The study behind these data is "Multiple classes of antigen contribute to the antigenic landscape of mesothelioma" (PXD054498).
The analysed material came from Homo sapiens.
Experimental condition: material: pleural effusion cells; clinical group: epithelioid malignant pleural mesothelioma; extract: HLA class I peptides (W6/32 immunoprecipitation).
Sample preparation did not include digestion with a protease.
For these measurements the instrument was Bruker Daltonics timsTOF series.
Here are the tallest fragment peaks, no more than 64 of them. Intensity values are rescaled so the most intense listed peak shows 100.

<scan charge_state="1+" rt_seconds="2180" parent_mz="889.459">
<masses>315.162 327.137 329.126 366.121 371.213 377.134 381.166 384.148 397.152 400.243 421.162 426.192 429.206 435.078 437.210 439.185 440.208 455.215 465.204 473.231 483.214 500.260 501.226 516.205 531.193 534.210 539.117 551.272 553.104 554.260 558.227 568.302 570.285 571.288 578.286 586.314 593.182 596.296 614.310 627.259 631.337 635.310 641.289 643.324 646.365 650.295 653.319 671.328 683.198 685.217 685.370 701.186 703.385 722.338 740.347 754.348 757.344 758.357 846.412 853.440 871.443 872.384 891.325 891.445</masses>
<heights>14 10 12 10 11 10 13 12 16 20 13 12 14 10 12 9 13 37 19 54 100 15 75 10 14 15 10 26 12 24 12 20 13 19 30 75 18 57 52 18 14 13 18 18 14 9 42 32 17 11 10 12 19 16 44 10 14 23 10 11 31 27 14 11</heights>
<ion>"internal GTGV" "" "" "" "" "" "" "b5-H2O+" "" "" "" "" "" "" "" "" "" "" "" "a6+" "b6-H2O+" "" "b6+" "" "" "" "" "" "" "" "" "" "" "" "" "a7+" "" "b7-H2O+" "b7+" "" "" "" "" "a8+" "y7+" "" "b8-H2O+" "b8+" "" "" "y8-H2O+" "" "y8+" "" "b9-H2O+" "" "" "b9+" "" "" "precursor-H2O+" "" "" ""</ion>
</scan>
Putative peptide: GEGTGVLGSL
Confidence in the match: near certain, 99%
Modified residues: none
Molecular formula: C37H64N10O15
Calculated mass: 888.4553 Da
Intensity explained: 49%
Cleavages seen: 6 of 9
Measured neutral mass: 888.452 Da
Residues whose order the peaks leave open: G1-E2, T4-V6